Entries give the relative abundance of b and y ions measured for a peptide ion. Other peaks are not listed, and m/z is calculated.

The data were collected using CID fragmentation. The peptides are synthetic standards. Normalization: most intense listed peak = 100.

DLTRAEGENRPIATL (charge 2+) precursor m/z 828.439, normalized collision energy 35
```text
233.150 / 1 "y2"
304.187 / 1 "y3"
330.166 / 1 "b3"
372.188 / 1 "b7++"
457.259 / 1 "y8++"
486.267 / 3 "b4"
514.324 / 5 "y5"
550.291 / 1 "y10++"
557.304 / 3 "b5"
571.781 / 8 "b10++"
620.307 / 1 "b11++"
663.860 / 3 "y12++"
670.425 / 3 "y6"
676.849 / 2 "b12++"
686.347 / 16 "b6"
712.368 / 4 "b13++"
714.384 / 7 "y13++"
743.368 / 2 "b7"
762.892 / 11 "b14++"
770.926 / 100 "y14++"
784.468 / 26 "y7"
872.411 / 19 "b8"
913.510 / 1 "y8"
970.532 / 23 "y9"
986.454 / 3 "b9"
1099.574 / 5 "y10"
1142.555 / 2 "b10"
1170.611 / 11 "y11"
1239.608 / 1 "b11"
1352.692 / 1 "b12"
1427.760 / 1 "y13"
```

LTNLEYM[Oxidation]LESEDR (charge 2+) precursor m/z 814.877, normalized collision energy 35
```text
290.146 / 8 "y2"
329.182 / 8 "b3"
374.677 / 1 "y6++"
419.188 / 7 "y3"
442.266 / 10 "b4"
448.195 / 1 "y7++"
506.221 / 54 "y4"
529.727 / 1 "y8++"
571.309 / 16 "b5"
594.248 / 1 "y9++"
635.263 / 28 "y5"
650.790 / 2 "y10++"
707.811 / 31 "y11++"
734.372 / 9 "b6"
748.347 / 35 "y6"
758.335 / 8 "y12++"
881.407 / 10 "b7"
895.383 / 40 "y7"
994.491 / 15 "b8"
1058.446 / 100 "y8"
1123.534 / 25 "b9"
1187.489 / 63 "y9"
1210.566 / 4 "b10"
1300.573 / 15 "y10"
1339.609 / 4 "b11"
1414.615 / 8 "y11"
1454.635 / 4 "b12"
1515.663 / 1 "y12"
```

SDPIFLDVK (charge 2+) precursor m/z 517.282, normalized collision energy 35
```text
147.113 / 1 "y1"
203.066 / 4 "b2"
246.181 / 5 "y2"
300.119 / 1 "b3"
361.208 / 2 "y3"
413.203 / 2 "b4"
416.252 / 100 "y7++"
473.766 / 1 "y8++"
474.292 / 2 "y4"
560.271 / 1 "b5"
621.361 / 5 "y5"
673.356 / 2 "b6"
734.445 / 1 "y6"
788.383 / 2 "b7"
831.497 / 19 "y7"
887.451 / 1 "b8"
946.524 / 1 "y8"
```

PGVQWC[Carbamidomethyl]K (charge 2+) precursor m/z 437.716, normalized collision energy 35
```text
147.113 / 10 "y1"
155.081 / 37 "b2"
254.150 / 27 "b3"
307.143 / 28 "y2"
311.144 / 1 "y4++"
360.679 / 3 "y5++"
382.208 / 35 "b4"
389.189 / 1 "y6++"
493.223 / 62 "y3"
568.288 / 12 "b5"
621.281 / 52 "y4"
720.350 / 44 "y5"
728.318 / 17 "b6"
777.371 / 100 "y6"
```

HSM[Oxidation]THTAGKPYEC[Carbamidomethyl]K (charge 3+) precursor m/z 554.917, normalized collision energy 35
```text
186.570 / 1 "b3++"
225.098 / 9 "b2"
237.094 / 5 "b4++"
305.624 / 5 "b5++"
307.143 / 44 "y2"
356.148 / 3 "b6++"
372.134 / 8 "b3"
391.666 / 15 "b7++"
420.177 / 7 "b8++"
441.213 / 12 "y7++"
476.731 / 73 "y8++"
484.224 / 49 "b9++"
595.785 / 16 "y10++"
599.249 / 2 "y4"
610.240 / 17 "b5"
614.282 / 2 "b11++"
678.804 / 46 "b12++"
696.302 / 100 "y5"
711.288 / 8 "b6"
719.826 / 33 "y12++"
763.342 / 92 "y13++"
782.325 / 12 "b7"
824.397 / 5 "y6"
839.346 / 5 "b8"
881.419 / 27 "y7"
952.456 / 12 "y8"
1053.503 / 2 "y9"
```

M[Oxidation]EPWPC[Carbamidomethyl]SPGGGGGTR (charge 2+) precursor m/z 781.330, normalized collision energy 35
```text
277.085 / 4 "b2"
281.141 / 1 "y7++"
374.138 / 2 "b3"
390.210 / 1 "y4"
453.198 / 1 "y10++"
501.725 / 14 "y11++"
504.252 / 1 "y6"
560.217 / 31 "b4"
561.274 / 7 "y7"
594.764 / 2 "y12++"
643.291 / 91 "y13++"
657.270 / 1 "b5"
658.327 / 18 "y8"
707.812 / 2 "y14++"
745.359 / 11 "y9"
817.301 / 1 "b6"
904.333 / 7 "b7"
905.389 / 5 "y10"
1002.442 / 100 "y11"
1058.407 / 1 "b9"
1115.428 / 1 "b10"
1172.450 / 2 "b11"
1188.521 / 3 "y12"
1229.471 / 1 "b12"
1285.574 / 11 "y13"
1286.493 / 8 "b13"
1387.541 / 1 "b14"
1414.617 / 2 "y14"
```

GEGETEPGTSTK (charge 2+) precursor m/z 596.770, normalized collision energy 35
```text
187.071 / 17 "b2"
244.093 / 3 "b3"
248.160 / 1 "y2"
335.193 / 4 "y3"
360.182 / 3 "y7++"
373.135 / 18 "b4"
410.706 / 4 "y8++"
436.240 / 5 "y4"
474.183 / 8 "b5"
475.227 / 4 "y9++"
493.262 / 4 "y5"
503.738 / 21 "y10++"
568.259 / 13 "y11++"
590.314 / 100 "y6"
603.226 / 4 "b6"
719.357 / 25 "y7"
757.300 / 2 "b8"
820.405 / 51 "y8"
858.348 / 5 "b9"
945.380 / 4 "b10"
949.447 / 7 "y9"
1006.469 / 31 "y10"
1046.427 / 2 "b11"
```

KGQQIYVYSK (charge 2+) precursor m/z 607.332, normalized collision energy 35
```text
186.124 / 2 "b2"
234.145 / 25 "y2"
278.166 / 1 "b5++"
314.182 / 5 "b3"
359.698 / 2 "b6++"
386.716 / 1 "y6++"
397.208 / 45 "y3"
409.232 / 3 "b7++"
442.241 / 3 "b4"
490.764 / 1 "b8++"
496.277 / 22 "y4"
514.774 / 1 "y8++"
534.280 / 3 "b9++"
543.285 / 2 "y9++"
555.325 / 16 "b5"
659.340 / 39 "y5"
718.388 / 23 "b6"
772.424 / 20 "y6"
817.457 / 67 "b7"
900.483 / 18 "y7"
980.520 / 62 "b8"
1028.541 / 8 "y8"
1067.552 / 33 "b9"
1085.563 / 100 "y9"
```

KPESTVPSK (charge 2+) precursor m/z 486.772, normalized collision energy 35
```text
226.155 / 19 "b2"
234.145 / 9 "y2"
321.676 / 5 "b6++"
331.198 / 58 "y3"
355.198 / 10 "b3"
370.203 / 6 "b7++"
422.724 / 33 "y8++"
430.266 / 10 "y4"
531.314 / 3 "y5"
543.277 / 12 "b5"
618.346 / 19 "y6"
642.346 / 95 "b6"
739.398 / 12 "b7"
747.388 / 31 "y7"
826.430 / 11 "b8"
844.441 / 100 "y8"
```

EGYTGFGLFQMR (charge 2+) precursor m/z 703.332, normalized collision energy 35
```text
306.159 / 9 "y2"
350.135 / 3 "b3"
376.200 / 1 "y6++"
434.218 / 25 "y3"
451.182 / 4 "b4"
478.245 / 1 "y8++"
508.204 / 4 "b5"
528.768 / 9 "y9++"
581.286 / 57 "y4"
610.300 / 14 "y10++"
655.272 / 13 "b6"
694.370 / 100 "y5"
712.294 / 2 "b7"
751.392 / 79 "y6"
825.378 / 10 "b8"
898.460 / 28 "y7"
955.482 / 45 "y8"
972.446 / 7 "b9"
1056.530 / 23 "y9"
1100.505 / 4 "b10"
1219.593 / 1 "y10"
1231.545 / 6 "b11"
1276.614 / 2 "y11"
```

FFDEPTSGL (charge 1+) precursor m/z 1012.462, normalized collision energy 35
```text
295.144 / 1 "b2"
377.203 / 1 "y4"
410.171 / 3 "b3"
474.256 / 100 "y5"
539.214 / 6 "b4"
603.298 / 7 "y6"
636.266 / 2 "b5"
718.325 / 6 "y7"
737.314 / 12 "b6"
824.346 / 29 "b7"
865.394 / 2 "y8"
881.368 / 28 "b8"
```

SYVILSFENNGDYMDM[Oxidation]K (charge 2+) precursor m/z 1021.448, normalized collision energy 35
```text
294.148 / 12 "y2"
350.171 / 15 "b3"
409.175 / 18 "y3"
463.255 / 18 "b4"
540.216 / 28 "y4"
552.210 / 3 "y9++"
576.339 / 14 "b5"
663.371 / 17 "b6"
690.266 / 1 "y11++"
703.279 / 38 "y5"
733.782 / 9 "y12++"
790.324 / 16 "y13++"
810.440 / 8 "b7"
818.306 / 16 "y6"
846.866 / 19 "y14++"
875.327 / 41 "y7"
896.400 / 8 "y15++"
939.482 / 23 "b8"
989.370 / 100 "y8"
1053.525 / 7 "b9"
1103.413 / 43 "y9"
1167.568 / 13 "b10"
1224.589 / 7 "b11"
1232.456 / 47 "y10"
1339.616 / 20 "b12"
1379.524 / 25 "y11"
1466.556 / 70 "y12"
1502.680 / 17 "b13"
1579.640 / 26 "y13"
1633.720 / 15 "b14"
1692.724 / 4 "y14"
1748.747 / 10 "b15"
1791.793 / 1 "y15"
1895.783 / 15 "b16"
```

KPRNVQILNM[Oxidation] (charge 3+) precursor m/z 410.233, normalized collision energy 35
```text
166.053 / 24 "y1"
226.155 / 1 "b2"
248.653 / 1 "b4++"
280.096 / 15 "y2"
298.187 / 3 "b5++"
362.217 / 13 "b6++"
382.256 / 1 "b3"
393.180 / 8 "y3"
418.759 / 40 "b7++"
475.301 / 89 "b8++"
496.299 / 1 "b4"
502.271 / 1 "y8++"
506.264 / 1 "y4"
532.322 / 100 "b9++"
550.798 / 5 "y9++"
595.367 / 1 "b5"
634.323 / 1 "y5"
723.426 / 1 "b6"
836.510 / 1 "b7"
949.594 / 1 "b8"
```

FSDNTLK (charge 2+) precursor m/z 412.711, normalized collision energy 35
```text
147.113 / 5 "y1"
235.108 / 32 "b2"
238.147 / 1 "y4++"
260.197 / 3 "y2"
295.661 / 1 "y5++"
339.177 / 1 "y6++"
350.135 / 3 "b3"
361.245 / 2 "y3"
464.178 / 1 "b4"
475.287 / 8 "y4"
565.225 / 2 "b5"
590.314 / 100 "y5"
677.346 / 75 "y6"
678.309 / 26 "b6"
```